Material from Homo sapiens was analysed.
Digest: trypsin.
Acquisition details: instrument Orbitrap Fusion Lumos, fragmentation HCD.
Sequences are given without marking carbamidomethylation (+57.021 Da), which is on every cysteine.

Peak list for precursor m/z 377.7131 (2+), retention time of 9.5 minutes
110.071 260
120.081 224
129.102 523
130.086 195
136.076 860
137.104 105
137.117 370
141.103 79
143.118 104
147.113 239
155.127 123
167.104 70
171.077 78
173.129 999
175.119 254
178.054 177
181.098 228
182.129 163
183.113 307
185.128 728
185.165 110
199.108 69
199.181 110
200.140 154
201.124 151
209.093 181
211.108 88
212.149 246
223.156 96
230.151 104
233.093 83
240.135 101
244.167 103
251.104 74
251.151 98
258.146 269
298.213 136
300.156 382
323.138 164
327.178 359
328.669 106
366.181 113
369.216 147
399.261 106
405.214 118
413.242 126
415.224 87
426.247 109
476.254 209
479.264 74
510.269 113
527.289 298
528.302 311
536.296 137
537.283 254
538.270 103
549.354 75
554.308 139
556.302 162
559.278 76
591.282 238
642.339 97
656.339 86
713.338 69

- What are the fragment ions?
  137.117 is y1-H2O+, 155.127 is y1+, 173.129 is a2+, 183.113 is b2-H2O+, 201.124 is b2+, 212.149 is y2+, 327.178 is y3+, 426.247 is y4+, 536.296 is y5-H2O+, 537.283 is y5-NH3+, 554.308 is y5+

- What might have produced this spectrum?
  SIQVDGK(+8) (0.99)

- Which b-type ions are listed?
  b2.

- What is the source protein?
  Ras-related protein Rab-11B (RAB11B, Q15907), residues 52 to 58 (not unique: other genes encoding it, 1).